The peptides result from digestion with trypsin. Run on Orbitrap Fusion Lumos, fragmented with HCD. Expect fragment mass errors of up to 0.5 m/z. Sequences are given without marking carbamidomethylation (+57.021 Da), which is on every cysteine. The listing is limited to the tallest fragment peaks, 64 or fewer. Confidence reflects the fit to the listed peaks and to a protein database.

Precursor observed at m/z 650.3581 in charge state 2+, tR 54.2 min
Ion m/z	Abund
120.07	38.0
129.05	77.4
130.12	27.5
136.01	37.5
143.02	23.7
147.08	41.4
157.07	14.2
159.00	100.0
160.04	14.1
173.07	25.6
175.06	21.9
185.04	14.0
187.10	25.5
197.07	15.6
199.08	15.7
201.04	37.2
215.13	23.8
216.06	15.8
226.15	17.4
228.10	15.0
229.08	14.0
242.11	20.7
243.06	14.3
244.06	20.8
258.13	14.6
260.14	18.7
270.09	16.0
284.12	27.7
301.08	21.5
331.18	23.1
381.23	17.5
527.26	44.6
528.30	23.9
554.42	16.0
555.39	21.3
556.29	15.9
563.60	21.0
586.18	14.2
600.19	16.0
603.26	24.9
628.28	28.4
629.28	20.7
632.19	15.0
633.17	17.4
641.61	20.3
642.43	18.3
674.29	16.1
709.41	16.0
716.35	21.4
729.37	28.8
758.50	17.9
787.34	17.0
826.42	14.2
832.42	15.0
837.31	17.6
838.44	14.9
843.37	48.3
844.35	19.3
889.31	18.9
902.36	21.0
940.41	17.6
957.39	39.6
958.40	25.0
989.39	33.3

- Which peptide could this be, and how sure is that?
  1. GVWNNTTPVAIK (99%)

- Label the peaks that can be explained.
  {"imm. W": 159.00, "a2": 129.05, "y8": 843.37, "y5": 527.26, "y1": 147.08, "y9": 957.39, "y7": 729.37, "y6": 628.28, "y9 M+1": 958.40, "y3": 331.18, "y2-H2O": 242.11, "y8 M+1": 844.35, "y2": 260.14, "y9-NH3": 940.41, "y8-NH3": 826.42, "b2": 157.07}

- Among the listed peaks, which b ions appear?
  b2.